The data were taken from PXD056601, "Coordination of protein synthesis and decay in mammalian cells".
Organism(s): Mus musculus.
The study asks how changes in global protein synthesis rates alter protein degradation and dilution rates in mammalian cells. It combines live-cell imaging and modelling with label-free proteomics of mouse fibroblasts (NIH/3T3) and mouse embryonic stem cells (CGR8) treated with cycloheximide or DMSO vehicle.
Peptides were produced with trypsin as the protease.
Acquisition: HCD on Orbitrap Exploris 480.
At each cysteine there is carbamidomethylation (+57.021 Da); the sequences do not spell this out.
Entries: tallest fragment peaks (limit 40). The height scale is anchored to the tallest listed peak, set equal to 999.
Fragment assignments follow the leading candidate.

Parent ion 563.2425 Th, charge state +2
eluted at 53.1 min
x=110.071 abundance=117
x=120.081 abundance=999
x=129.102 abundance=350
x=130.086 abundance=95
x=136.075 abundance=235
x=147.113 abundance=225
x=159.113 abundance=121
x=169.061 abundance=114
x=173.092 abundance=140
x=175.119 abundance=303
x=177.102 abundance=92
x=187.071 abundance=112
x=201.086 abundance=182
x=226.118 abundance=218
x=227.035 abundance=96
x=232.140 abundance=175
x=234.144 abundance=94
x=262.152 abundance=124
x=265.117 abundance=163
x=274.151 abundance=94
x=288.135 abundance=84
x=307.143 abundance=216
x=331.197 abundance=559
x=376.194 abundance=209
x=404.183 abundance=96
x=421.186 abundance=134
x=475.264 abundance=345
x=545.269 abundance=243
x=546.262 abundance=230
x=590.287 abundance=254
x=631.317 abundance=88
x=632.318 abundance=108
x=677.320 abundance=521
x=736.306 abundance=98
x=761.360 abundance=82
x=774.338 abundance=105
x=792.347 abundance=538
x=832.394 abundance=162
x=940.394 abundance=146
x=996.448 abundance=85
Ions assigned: {"imm F": 120.081, "y7": 792.347, "y6": 677.320, "y4": 475.264, "y1": 175.119, "y5": 590.287, "y3": 376.194, "y2": 262.152, "b2-H2O": 169.061, "b2": 187.071, "y7-H2O": 774.338}
Possible peptides: {"EGFDSDVNSR": "99%"}
Theoretical neutral mass: 1124.4734 Da; Matched intensity: 43%; Bonds covered: 8 of 9; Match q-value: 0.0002; Protein: Elongator complex protein 5 (Elp5, Q99L85); Position in protein: 54-63; Taxon: Mus musculus; Measured neutral mass: 1124.470 Da; Order taken from the database: E1-G2